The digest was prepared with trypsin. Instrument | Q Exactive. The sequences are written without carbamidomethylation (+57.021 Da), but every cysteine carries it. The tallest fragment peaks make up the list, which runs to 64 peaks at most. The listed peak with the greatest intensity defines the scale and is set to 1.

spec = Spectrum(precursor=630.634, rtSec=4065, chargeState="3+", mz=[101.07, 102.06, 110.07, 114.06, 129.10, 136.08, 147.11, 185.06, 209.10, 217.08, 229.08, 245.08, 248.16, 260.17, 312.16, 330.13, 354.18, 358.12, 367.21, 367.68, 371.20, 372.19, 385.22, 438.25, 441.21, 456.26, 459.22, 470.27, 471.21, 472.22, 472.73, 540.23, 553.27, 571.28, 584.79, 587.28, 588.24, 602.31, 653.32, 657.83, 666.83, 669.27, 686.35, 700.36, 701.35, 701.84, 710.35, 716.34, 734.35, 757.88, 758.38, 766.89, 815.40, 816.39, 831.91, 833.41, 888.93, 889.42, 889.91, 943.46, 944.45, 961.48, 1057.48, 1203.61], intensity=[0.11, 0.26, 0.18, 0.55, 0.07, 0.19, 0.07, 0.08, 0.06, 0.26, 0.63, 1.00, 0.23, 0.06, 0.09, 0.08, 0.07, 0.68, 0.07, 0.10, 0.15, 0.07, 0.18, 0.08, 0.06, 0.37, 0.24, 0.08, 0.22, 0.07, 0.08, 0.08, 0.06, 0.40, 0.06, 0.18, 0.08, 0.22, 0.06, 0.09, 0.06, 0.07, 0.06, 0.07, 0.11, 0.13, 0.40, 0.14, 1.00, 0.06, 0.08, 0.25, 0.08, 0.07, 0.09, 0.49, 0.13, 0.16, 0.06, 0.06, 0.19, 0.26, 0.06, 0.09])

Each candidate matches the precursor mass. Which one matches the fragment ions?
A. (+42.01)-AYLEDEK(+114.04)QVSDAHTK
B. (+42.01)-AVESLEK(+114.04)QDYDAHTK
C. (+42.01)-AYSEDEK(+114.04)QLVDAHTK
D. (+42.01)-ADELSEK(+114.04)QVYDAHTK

Option D. Matched b and y ions by option: 7 for A, 9 for B, 7 for C and 20 for D.

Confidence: confident, 99%
Labelled peaks: imm(Q) = 101.07, imm(E) = 102.06, imm(H) = 110.07, b1 = 114.06, y1-H2O = 129.10, imm(Y) = 136.08, y1 = 147.11, int. AH = 209.10, int. SE = 217.08, b2 = 229.08, int. DE = 245.08, y2 = 248.16, a3 = 330.13, int. EK(+114.04)-H2O = 354.18, b3 = 358.12, y3-H2O = 367.21, y6²⁺ = 367.68, int. K(+114.04)Q = 371.20, int. EK(+114.04) = 372.19, y3 = 385.22, y4-H2O = 438.25, int. SEK(+114.04)-H2O = 441.21, y4 = 456.26, int. SEK(+114.04) = 459.22, int. K(+114.04)QV = 470.27, b4 = 471.21, y8-NH3²⁺ = 472.73, b5-H2O = 540.23, y5-H2O = 553.27, y5 = 571.28, int. SEK(+114.04)Q = 587.28, y9²⁺ = 602.31, y10-H2O²⁺ = 657.83, y10²⁺ = 666.83, b6-H2O = 669.27, y11-H2O²⁺ = 701.35, y11-NH3²⁺ = 701.84, y11²⁺ = 710.35, y6-H2O = 716.34, y6 = 734.35, y12-H2O²⁺ = 757.88, y12-NH3²⁺ = 758.38, y12²⁺ = 766.89, y7-NH3 = 816.39, y7 = 833.41, y14²⁺ = 888.93, y14²⁺ iso1 = 889.42, y8-H2O = 943.46, y8-NH3 = 944.45, y8 = 961.48, b8 = 1057.48, y9 = 1203.61